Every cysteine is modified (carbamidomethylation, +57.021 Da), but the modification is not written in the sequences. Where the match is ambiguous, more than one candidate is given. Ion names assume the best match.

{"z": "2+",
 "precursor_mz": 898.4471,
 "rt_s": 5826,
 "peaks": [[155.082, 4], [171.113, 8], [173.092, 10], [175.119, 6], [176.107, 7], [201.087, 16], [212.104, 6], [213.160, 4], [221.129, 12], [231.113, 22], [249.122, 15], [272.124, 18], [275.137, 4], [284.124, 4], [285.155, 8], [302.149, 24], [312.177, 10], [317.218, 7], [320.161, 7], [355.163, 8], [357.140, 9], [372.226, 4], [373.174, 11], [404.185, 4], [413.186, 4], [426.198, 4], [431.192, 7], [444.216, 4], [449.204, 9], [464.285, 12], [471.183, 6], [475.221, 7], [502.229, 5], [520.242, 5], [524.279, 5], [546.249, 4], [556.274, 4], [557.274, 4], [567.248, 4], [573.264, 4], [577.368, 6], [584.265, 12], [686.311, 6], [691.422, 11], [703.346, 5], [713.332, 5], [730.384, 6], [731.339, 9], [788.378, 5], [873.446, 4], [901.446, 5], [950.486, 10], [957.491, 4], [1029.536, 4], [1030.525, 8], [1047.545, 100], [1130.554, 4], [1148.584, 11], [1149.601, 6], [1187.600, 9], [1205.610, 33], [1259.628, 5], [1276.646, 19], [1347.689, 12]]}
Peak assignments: 155.082: internal PG; 171.113: internal GL; 173.092: internal TA; 201.087: internal AE; 221.129: a2; 231.113: b2-H2O; 249.122: b2; 272.124: internal AEA; 302.149: b3-H2O; 317.218: y3; 320.161: b3; 357.140: internal PGSD; 373.174: internal TAEA; 431.192: b4-H2O; 449.204: b4; 464.285: y4; 471.183: internal PGSDN; 502.229: b5-H2O; 520.242: b5; 524.279: y10++; 573.264: b6-H2O; 577.368: y5; 584.265: internal PGSDNL; 691.422: y6; 731.339: b8-H2O; 950.486: y9; 1029.536: y10-H2O; 1030.525: y10-NH3; 1047.545: y10; 1148.584: y11; 1187.600: y12-H2O; 1205.610: y12; 1259.628: y13-NH3; 1276.646: y13; 1347.689: y14
Peptide matches:
  FTAEAAGTPGSDNLFGLK, probability 0.99
Mass error: +0.5 ppm | Bonds covered: 12 of 17 | From protein: ABC superfamily transporter subunit (Periplasmic-binding component) (yejA, Q1LLF1) | Location: 560-577 | Neutral mass: 1794.880 Da | Order taken from the database: F1-T2, G10-D12, G16-K18

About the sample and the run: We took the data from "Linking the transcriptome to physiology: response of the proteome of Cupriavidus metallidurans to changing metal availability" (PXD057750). The sample was prepared from Cupriavidus metallidurans CH34. Recorded for this sample: medium: Tris-buffered mineral salt medium with sodium gluconate. The protease here was trypsin. Fragmentation by HCD; spectra measured on Orbitrap Exploris 480.